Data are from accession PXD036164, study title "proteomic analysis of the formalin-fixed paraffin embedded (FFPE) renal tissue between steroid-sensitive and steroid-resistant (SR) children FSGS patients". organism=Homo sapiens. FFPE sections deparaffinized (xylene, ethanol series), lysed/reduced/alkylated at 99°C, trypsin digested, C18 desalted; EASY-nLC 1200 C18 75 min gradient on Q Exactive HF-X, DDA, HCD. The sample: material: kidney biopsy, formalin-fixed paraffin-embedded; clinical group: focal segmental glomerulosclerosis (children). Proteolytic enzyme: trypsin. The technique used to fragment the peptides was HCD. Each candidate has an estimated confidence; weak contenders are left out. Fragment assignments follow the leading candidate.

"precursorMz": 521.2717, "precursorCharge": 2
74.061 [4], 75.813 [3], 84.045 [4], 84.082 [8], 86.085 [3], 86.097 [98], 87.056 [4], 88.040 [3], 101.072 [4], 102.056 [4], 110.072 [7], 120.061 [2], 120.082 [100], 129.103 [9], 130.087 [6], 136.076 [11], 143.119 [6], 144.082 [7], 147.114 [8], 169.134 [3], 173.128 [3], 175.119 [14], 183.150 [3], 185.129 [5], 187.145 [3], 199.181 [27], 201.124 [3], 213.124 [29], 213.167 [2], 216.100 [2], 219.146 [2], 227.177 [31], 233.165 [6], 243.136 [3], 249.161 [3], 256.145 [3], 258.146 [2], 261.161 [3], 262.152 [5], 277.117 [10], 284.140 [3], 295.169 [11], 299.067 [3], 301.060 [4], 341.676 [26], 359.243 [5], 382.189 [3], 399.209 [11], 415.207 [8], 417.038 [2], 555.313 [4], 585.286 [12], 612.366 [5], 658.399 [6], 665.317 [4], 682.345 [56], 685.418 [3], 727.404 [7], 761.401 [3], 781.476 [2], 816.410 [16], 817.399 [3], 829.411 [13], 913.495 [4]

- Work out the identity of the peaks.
  imm(F) at 120.082 | y5 at 682.345 | b2 at 213.124 | y5++ at 341.676 | y1 at 175.119 | y6 at 829.411 | y4 at 585.286 | y3 at 399.209 | y6++ at 415.207 | imm(H) at 110.072 | y2 at 262.152 | a2 at 185.129 | y5-NH3 at 665.317 | y4-H2O++ at 284.140 | y3-NH3 at 382.189

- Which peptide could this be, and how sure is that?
  (+42.01)-AVFPWHSR
Confidence in the match: 99%
Other contenders: none